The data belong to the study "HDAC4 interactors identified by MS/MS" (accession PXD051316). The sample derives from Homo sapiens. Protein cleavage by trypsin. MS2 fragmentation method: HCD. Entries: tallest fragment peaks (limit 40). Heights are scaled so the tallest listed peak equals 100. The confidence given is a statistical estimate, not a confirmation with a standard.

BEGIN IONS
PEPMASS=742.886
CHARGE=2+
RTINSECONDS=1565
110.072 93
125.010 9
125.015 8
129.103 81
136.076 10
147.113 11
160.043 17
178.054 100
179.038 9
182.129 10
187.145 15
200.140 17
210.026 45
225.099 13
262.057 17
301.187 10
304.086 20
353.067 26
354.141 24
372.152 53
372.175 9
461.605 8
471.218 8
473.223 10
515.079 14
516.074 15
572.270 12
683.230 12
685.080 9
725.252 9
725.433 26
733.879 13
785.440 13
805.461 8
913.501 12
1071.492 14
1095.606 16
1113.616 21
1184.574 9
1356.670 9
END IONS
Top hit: KATLEELQTVHSE (prob. 99%)
Calculated mass: 1483.7518 Da | Matched intensity: 42% | Cleavages seen: 8 of 12 | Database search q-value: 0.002 | From protein: Histone deacetylase 4 (HDAC4, P56524) | Observed mass: 1483.757 Da | Specificity: one end was not made by the enzyme
Annotated peaks:
immonium H 110.072
b2-H2O 182.129
b2 200.140
b3 301.187
y3-H2O 354.141
y3 372.152
internal LEE 372.175
y4 471.218
internal TLEE 473.223
y5 572.270
precursor-H2O²⁺ 733.879
b7 785.440
b8 913.501
y9 1071.492
b10-H2O 1095.606
b10 1113.616
y10 1184.574
y12 1356.670